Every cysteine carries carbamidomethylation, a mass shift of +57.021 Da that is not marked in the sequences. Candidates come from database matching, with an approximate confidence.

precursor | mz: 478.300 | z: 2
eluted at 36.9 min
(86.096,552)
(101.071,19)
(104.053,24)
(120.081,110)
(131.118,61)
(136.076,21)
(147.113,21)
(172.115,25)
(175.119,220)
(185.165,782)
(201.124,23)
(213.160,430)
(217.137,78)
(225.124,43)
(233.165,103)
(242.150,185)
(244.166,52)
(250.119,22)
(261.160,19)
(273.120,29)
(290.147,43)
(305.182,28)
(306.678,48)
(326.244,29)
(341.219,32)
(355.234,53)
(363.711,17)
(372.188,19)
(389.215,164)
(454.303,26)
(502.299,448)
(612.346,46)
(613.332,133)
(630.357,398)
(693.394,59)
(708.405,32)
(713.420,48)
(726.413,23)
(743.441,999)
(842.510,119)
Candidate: LVLQIVDR 65%; LVLQLVDR 30%
Measured neutral mass: 954.585 Da
Fragment matches, taking the likeliest candidate:
immonium L/I 86.096
immonium Q 101.071
y1 175.119
a2 185.165
b2 213.160
int. LQ 242.150
y2-NH3 273.120
y2 290.147
y5-H2O++ 306.678
b3 326.244
int. VLQ 341.219
int. LQI 355.234
y6-NH3++ 363.711
y3-NH3 372.188
y3 389.215
b4 454.303
y4 502.299
y5-H2O 612.346
y5-NH3 613.332
y5 630.357
y6-NH3 726.413
y6 743.441
y7 842.510

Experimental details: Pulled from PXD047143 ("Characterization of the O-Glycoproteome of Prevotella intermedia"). The sample analysed here came from Prevotella intermedia ATCC 25611 = DSM 20706. Proteolysis: trypsin. The instrument was Orbitrap Fusion Lumos.